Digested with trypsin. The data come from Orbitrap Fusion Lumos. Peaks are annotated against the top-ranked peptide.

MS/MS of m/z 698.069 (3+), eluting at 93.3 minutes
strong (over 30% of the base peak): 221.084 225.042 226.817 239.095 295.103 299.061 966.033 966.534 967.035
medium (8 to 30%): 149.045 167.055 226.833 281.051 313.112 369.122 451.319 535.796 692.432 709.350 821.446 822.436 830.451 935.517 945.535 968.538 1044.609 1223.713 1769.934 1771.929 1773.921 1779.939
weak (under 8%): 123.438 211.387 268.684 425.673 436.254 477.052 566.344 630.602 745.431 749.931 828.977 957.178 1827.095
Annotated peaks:
451.319: y1 +K[TMTpro]
945.535: y5
1044.609: y6 +V
692.432: y9++ +LLI
828.977: y12++ +SAD
436.254: b1 +[TMTpro]-M
709.350: b4 +SAD
822.436: b5 +L
935.517: b6 +L
Top hit: [TMTpro]-MSADLLIVPFIDK[TMTpro] with a sodium ion in place of a proton (+21.982 Da); the site is not settled
Reliability: 40%
Measured neutral mass: 2091.185 Da